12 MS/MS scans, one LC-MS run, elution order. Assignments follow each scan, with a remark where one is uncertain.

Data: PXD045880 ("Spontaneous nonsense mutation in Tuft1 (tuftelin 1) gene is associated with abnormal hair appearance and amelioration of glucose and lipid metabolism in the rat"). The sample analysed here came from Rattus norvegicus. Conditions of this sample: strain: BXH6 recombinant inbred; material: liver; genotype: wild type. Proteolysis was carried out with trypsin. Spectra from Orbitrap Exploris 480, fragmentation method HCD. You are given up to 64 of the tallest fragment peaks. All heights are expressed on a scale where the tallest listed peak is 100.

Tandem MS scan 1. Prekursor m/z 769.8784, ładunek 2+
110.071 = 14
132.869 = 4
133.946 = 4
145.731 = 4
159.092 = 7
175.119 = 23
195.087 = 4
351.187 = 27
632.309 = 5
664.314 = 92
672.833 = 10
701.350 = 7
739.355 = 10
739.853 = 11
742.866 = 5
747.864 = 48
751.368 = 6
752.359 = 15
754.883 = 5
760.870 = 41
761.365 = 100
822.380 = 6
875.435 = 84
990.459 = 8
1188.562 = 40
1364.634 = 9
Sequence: HGRPTDGTPASWTR [0.99]
Mods: none
Protein: H/ACA ribonucleoprotein complex subunit DKC1 (Dkc1, P40615)
Peaks accounted for:
- imm H, 110.071
- imm W, 159.092
- y1, 175.119
- b2, 195.087
- b3, 351.187
- b6, 664.314
- y12++, 672.833
- y13++, 701.350
- p-H2O++, 760.870
- p-NH3++, 761.365
- b8, 822.380
- y8, 875.435
- y11, 1188.562
- b13, 1364.634

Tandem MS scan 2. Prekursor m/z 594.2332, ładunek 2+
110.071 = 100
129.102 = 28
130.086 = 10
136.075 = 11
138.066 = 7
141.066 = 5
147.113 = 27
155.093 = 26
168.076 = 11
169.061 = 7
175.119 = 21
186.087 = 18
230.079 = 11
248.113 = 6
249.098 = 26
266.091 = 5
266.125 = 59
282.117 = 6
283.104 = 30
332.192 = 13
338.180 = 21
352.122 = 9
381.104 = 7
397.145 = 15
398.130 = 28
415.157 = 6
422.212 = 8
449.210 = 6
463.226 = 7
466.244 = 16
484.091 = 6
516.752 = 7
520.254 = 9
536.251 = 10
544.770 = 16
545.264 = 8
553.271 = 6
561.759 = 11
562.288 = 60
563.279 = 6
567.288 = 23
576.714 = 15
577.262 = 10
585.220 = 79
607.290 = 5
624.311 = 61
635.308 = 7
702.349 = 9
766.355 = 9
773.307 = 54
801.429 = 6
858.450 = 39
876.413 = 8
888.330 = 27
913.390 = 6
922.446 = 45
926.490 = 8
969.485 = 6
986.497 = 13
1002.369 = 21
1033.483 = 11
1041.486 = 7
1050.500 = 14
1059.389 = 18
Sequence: QGNDC[+45.9877]GTQYR [0.99]
Mods: methylthio (MMTS) blocking on C5
Protein: Mitochondrial peptide methionine sulfoxide reductase (Msra, Q923M1)
Peaks accounted for:
- imm Y, 136.075
- b2-H2O, 168.076
- b2-NH3, 169.061
- y1, 175.119
- b2, 186.087
- int ND, 230.079
- b3-H2O, 282.117
- b3-NH3, 283.104
- y2, 338.180
- b4-H2O, 397.145
- b4-NH3, 398.130
- b4, 415.157
- y3-NH3, 449.210
- y3, 466.244
- y4, 567.288
- p-H2O++, 585.220
- y5-NH3, 607.290
- y5, 624.311
- y6, 773.307
- y7, 888.330
- y8, 1002.369
- y9, 1059.389

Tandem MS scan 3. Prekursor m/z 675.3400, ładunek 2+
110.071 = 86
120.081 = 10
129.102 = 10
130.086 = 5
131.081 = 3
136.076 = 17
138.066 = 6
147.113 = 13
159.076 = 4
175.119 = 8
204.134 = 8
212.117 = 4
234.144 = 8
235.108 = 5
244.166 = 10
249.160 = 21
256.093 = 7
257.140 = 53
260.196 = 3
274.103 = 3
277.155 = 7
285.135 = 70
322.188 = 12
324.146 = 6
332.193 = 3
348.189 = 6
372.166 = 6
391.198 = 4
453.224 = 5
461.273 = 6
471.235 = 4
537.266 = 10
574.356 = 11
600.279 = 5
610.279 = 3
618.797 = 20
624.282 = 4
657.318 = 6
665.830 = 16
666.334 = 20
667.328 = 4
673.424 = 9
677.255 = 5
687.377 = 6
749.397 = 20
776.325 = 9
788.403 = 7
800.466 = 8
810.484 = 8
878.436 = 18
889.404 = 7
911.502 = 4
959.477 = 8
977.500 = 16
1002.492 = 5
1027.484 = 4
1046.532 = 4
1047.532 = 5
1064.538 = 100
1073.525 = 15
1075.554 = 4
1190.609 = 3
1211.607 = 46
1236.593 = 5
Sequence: IYNC[+45.9877]HVLLNSK [0.99]
Mods: methylthio (MMTS) blocking on C4
Protein: Deaminated glutathione amidase (Nit1, Q7TQ94)
Peaks accounted for:
- imm H, 110.071
- y1-H2O, 129.102
- y1-NH3, 130.086
- imm Y, 136.076
- y1, 147.113
- y2, 234.144
- a2, 249.160
- b2, 277.155
- y3, 348.189
- b3, 391.198
- y4, 461.273
- y8-H2O++, 471.235
- y9++, 537.266
- y5, 574.356
- y10-NH3++, 610.279
- y10++, 618.797
- p-H2O++, 666.334
- y6, 673.424
- b5, 677.255
- b6, 776.325
- y7, 810.484
- b7, 889.404
- y8, 959.477
- b8, 1002.492
- y9, 1073.525
- y10, 1236.593

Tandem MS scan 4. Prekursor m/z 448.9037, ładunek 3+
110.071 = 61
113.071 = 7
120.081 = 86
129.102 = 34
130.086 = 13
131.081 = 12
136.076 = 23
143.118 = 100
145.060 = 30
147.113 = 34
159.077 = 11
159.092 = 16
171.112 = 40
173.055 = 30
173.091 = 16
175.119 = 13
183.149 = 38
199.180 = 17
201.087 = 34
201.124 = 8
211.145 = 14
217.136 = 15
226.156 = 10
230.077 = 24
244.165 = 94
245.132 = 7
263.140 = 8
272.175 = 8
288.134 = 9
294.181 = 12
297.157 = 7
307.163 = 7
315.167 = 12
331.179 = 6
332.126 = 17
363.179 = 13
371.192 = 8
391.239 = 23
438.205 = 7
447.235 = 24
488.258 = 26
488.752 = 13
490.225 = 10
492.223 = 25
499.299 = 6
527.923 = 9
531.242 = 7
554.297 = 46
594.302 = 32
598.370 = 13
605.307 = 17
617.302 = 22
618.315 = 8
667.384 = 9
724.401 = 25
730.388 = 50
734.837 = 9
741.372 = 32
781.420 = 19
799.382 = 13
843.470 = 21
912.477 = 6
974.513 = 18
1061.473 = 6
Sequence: AVAEMILEGHFK [0.99]
Mods: none
Protein: FAD-dependent oxidoreductase domain-containing protein 1 (Foxred1, A6JYJ8)
Peaks accounted for:
- imm H, 110.071
- imm F, 120.081
- y1-H2O, 129.102
- y1-NH3, 130.086
- a2, 143.118
- y1, 147.113
- b2, 171.112
- y2, 294.181
- int AEM, 332.126
- b4, 371.192
- y4, 488.258
- y5, 617.302
- y6, 730.388
- y7, 843.470
- y8, 974.513

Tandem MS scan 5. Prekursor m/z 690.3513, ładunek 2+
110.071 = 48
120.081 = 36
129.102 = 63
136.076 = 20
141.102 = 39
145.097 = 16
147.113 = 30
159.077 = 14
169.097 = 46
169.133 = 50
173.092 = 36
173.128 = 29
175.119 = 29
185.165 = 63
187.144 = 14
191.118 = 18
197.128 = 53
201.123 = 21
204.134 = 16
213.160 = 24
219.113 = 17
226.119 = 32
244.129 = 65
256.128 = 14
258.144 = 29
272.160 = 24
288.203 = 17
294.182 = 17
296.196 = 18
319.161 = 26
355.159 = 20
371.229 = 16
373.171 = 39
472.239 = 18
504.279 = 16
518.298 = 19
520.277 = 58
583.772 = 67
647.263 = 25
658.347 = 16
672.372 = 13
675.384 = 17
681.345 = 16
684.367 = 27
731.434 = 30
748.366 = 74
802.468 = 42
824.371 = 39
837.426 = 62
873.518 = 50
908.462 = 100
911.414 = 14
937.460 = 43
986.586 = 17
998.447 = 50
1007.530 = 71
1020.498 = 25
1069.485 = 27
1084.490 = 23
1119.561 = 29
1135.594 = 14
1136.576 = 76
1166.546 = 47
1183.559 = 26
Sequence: DKEVAFWSELR [0.99]
Mods: none
Protein: Carboxylesterase 1D (Ces1d, P16303)
Peaks accounted for:
- imm F, 120.081
- y1, 175.119
- b2-H2O, 226.119
- b2, 244.129
- y2, 288.203
- b3-H2O, 355.159
- b3, 373.171
- b4, 472.239
- y4, 504.279
- p-H2O++, 681.345
- y6, 837.426
- y7, 908.462
- y8, 1007.530
- y9, 1136.576

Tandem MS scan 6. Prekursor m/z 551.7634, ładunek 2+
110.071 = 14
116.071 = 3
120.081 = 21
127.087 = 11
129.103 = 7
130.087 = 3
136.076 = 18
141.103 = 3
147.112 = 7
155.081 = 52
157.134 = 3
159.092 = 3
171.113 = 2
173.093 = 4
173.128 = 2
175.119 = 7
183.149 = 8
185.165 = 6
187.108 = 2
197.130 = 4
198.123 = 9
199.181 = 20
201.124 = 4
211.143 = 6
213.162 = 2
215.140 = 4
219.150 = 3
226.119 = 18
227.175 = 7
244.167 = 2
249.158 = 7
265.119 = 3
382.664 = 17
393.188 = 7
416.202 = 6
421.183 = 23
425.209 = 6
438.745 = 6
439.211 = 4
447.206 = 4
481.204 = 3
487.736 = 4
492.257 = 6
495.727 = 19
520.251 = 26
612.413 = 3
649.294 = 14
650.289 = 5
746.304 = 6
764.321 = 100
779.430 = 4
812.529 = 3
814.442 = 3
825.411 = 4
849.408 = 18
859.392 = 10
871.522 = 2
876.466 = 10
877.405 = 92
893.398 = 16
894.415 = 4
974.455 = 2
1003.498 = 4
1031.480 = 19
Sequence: QPNQGWTSGK [0.25]
Peaks accounted for:
- y1-H2O, 129.103
- y1-NH3, 130.087
- y1, 147.112
- imm W, 159.092
- y2-NH3, 187.108
- a2, 198.123
- b2, 226.119
- y8++, 439.211
- y9++, 487.736
- y8-H2O, 859.392
- y8, 877.405
- y9, 974.455

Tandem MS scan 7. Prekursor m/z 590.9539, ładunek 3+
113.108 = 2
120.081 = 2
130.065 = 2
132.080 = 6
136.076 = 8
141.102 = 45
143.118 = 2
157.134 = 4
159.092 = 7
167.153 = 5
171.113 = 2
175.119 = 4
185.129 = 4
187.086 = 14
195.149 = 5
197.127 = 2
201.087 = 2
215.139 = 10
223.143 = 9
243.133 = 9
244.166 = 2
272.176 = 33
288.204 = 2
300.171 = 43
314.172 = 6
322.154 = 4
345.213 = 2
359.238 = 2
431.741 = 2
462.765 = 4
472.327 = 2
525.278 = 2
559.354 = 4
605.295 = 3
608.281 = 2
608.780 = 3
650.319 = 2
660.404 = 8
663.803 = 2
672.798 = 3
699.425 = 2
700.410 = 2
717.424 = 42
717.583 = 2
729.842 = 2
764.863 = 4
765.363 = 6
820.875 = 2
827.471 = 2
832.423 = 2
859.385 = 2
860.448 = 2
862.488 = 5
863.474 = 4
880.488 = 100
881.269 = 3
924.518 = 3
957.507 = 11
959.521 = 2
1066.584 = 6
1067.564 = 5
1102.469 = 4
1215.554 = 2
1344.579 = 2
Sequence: LEALELNEC[+45.9877]IDHTPK [0.90]
Mods: methylthio (MMTS) blocking on C9
Protein: Glutathione S-transferase omega-1 (Gsto1, Q9Z339)
Peaks accounted for:
- a2, 215.139
- b2, 243.133
- y2, 244.166
- b3, 314.172
- y3, 345.213
- y10++, 608.281
- y10++ 13C, 608.780
- y11-H2O++, 663.803
- y11++, 672.798
- y13++, 764.863
- y13++ 13C, 765.363
- y14-NH3++, 820.875
- y7, 859.385
- y9, 1102.469
- y10, 1215.554
- y11, 1344.579

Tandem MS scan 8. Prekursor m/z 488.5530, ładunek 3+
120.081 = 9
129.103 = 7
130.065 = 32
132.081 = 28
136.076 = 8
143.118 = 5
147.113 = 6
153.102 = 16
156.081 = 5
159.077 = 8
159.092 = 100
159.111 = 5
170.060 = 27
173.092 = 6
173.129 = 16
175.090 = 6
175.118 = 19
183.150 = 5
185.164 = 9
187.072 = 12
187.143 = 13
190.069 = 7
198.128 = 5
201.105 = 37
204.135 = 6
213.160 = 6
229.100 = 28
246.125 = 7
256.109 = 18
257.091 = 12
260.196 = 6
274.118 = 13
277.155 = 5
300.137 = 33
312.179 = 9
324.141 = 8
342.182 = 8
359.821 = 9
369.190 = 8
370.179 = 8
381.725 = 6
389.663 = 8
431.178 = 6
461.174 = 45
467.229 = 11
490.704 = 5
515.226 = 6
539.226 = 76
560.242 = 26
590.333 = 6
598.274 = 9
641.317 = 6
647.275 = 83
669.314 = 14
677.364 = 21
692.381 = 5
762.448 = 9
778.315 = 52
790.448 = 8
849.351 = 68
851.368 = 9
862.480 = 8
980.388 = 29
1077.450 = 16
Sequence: WSLPMAMSVC[+45.9877]HR [0.99]
Mods: methylthio (MMTS) blocking on C10
Protein: Succinate dehydrogenase cytochrome b560 subunit, mitochondrial (Sdhc, F7FI92)
Peaks accounted for:
- imm W, 159.092
- y1, 175.118
- int PM-CO, 201.105
- int PM, 229.100
- a2, 246.125
- b2-H2O, 256.109
- b2, 274.118
- int PMA, 300.137
- y2, 312.179
- y5++, 324.141
- int LPM, 342.182
- y9+++, 359.821
- b3-H2O, 369.190
- y6++, 389.663
- int PMAM, 431.178
- y3, 461.174
- y8++, 490.704
- y9++, 539.226
- y4, 560.242
- y5, 647.275
- y6, 778.315
- y7, 849.351
- y8, 980.388
- y9, 1077.450

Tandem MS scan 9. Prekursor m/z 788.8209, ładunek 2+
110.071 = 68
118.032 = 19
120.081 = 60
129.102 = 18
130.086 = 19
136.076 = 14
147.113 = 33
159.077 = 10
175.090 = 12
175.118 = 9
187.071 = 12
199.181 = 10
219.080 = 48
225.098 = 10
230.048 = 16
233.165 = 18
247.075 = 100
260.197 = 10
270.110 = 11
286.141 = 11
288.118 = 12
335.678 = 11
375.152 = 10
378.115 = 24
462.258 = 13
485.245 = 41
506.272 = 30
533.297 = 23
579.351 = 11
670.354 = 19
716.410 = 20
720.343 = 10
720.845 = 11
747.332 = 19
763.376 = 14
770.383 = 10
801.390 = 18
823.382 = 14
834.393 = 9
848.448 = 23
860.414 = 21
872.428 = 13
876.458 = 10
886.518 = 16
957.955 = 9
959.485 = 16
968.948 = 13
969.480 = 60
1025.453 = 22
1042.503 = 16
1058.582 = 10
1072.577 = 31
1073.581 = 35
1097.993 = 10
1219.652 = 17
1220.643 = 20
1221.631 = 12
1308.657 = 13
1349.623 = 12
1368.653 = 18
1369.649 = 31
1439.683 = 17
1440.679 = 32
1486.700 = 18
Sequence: SDC[+45.9877]SLC[+45.9877]LAADPAYR [0.90]
Mods: methylthio (MMTS) blocking on C3 and methylthio (MMTS) blocking on C6
Protein: Plexin-B2 (Plxnb2, A6K7K6)
Peaks accounted for:
- imm Y, 136.076
- y1, 175.118
- y4, 506.272
- y7, 763.376
- y8, 876.458
- y9, 1025.453

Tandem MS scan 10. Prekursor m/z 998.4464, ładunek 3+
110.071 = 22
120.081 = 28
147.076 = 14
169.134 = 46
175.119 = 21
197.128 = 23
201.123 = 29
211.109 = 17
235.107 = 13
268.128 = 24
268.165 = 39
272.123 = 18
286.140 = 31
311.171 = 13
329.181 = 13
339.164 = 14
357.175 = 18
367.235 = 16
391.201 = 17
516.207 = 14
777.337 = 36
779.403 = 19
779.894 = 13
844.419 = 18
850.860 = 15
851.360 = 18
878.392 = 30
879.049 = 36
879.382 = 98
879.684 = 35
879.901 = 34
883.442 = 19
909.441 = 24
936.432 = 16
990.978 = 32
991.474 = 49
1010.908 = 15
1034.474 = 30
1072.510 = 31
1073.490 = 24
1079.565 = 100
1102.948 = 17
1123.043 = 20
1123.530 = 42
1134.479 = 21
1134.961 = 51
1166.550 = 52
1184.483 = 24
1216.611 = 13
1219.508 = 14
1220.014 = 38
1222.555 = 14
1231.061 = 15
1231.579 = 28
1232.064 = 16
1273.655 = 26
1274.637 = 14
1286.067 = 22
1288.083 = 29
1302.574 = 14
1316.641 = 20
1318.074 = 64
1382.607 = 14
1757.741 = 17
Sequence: VGDFNESTYYMEGNLGHPVFQTQFGR [0.90]
Mods: none
Protein: Beta-ureidopropionase (Upb1, Q03248)
Peaks accounted for:
- imm H, 110.071
- imm F, 120.081
- y1, 175.119
- b3, 272.123
- b5-NH3, 516.207
- y14++, 779.403
- y7, 883.442
- y16++, 909.441
- y17++, 990.978
- y17++ 13C, 991.474
- y18++, 1072.510
- y9, 1079.565
- y19++, 1123.043
- y20++, 1166.550
- y10, 1216.611
- y21-NH3++, 1222.555
- y21++, 1231.061
- y11, 1273.655
- y22++, 1288.083

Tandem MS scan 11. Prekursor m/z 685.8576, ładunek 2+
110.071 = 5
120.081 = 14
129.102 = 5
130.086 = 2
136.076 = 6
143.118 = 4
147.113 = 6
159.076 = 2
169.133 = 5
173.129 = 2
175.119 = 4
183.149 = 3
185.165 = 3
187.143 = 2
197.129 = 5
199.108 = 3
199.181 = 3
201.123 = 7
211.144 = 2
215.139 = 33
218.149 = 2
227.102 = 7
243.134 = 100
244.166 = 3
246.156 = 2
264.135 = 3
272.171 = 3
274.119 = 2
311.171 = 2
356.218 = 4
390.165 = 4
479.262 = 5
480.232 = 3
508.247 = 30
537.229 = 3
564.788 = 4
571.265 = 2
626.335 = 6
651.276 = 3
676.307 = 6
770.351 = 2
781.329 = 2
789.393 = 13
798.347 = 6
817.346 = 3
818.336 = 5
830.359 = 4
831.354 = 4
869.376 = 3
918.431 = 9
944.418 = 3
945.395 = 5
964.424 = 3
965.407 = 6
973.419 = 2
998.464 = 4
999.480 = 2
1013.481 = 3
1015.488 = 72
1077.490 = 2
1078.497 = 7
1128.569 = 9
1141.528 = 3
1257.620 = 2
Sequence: IEIPEYFNFAK [0.99]
Mods: none
Protein: Acyl-coenzyme A synthetase ACSM3, mitochondrial (Acsm3, Q6SKG1)
Peaks accounted for:
- imm F, 120.081
- y1-H2O, 129.102
- y1-NH3, 130.086
- imm Y, 136.076
- y1, 147.113
- int IP-CO, 183.149
- int PE-CO, 199.108
- y2-NH3, 201.123
- int IP, 211.144
- a2, 215.139
- y2, 218.149
- int PE, 227.102
- b2, 243.134
- b3, 356.218
- int PEY, 390.165
- y4, 479.262
- y8++, 508.247
- y9++, 564.788
- y5, 626.335
- int PEYFN, 651.276
- y6, 789.393
- int PEYFNF, 798.347
- y7, 918.431
- y8-NH3, 998.464
- y8, 1015.488
- y9, 1128.569
- y10, 1257.620

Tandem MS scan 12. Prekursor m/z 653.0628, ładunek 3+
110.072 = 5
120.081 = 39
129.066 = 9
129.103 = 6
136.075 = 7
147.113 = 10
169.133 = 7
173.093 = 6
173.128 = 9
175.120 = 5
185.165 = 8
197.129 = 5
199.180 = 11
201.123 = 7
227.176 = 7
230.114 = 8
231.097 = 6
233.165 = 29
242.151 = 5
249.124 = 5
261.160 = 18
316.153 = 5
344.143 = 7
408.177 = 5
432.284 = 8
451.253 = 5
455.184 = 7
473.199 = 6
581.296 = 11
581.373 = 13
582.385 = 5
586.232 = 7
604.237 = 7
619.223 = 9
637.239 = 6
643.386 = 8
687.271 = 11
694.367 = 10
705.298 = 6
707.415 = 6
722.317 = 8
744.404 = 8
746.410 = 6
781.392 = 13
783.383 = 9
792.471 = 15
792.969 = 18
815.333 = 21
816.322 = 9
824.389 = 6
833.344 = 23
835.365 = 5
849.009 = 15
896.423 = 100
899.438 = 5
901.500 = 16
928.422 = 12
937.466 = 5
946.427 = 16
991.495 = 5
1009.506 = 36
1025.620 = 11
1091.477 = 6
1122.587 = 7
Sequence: FLLGLQFLGTSAKPPLVR [0.90]
Mods: none
Peaks accounted for:
- imm F, 120.081
- y1, 175.120
- a2, 233.165
- b2, 261.160
- y5, 581.373
- y12++, 643.386
- y13++, 707.415
- y15++, 792.471
- y15++ 13C, 792.969
- y16++, 849.009
- y10, 1025.620